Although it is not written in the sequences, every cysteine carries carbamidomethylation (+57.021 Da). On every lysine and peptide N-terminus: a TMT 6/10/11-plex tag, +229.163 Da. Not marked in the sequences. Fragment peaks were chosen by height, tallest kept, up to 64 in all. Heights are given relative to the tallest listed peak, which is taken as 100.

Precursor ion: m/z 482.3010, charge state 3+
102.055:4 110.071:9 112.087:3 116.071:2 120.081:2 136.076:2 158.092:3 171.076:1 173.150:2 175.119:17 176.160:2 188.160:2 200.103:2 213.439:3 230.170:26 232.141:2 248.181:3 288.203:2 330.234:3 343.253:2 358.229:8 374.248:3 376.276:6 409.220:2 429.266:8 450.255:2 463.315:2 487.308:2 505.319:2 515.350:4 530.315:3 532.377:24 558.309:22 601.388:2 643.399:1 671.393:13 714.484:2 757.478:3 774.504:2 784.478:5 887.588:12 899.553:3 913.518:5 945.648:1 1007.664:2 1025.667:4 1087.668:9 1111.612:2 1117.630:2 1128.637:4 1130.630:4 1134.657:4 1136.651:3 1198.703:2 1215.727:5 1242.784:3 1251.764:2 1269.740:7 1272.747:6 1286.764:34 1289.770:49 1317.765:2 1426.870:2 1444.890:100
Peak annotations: {"1444.890": "precursor+", "230.170": "whole tag", "532.377": "y2+", "558.309": "b3+", "175.119": "y1+", "671.393": "b4+", "887.588": "y5+", "1087.668": "y7+", "358.229": "b1+", "429.266": "b2+", "913.518": "b6+", "784.478": "b5+", "102.055": "E immonium", "515.350": "y2-NH3+", "757.478": "y4-NH3+", "112.087": "R-NH3 immonium", "158.092": "y1-NH3+", "330.234": "a1+", "530.315": "a3+", "774.504": "y4+", "643.399": "a4+"}
Best candidate: QAELLEKR, 99%
Mods: only the fixed ones | Formula: C58[13C]8H115N15[15N]2O18 | Calculated mass: 1443.8815 Da | Matched intensity: 58% | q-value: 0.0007 | Precursor neutral mass: 1443.881 Da | Residues whose order the peaks leave open: none

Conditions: The origin of the sample is Homo sapiens. Experimental condition: material: esophageal biopsy; multiplexed: Barrett's esophagus, paired adjacent normal and non-Barrett's control biopsies. Cleavage enzyme: trypsin. Instrument: Q Exactive HF-X. Peaks come from MaxQuant's processed lists, in which most multiply charged fragments are given as 1+.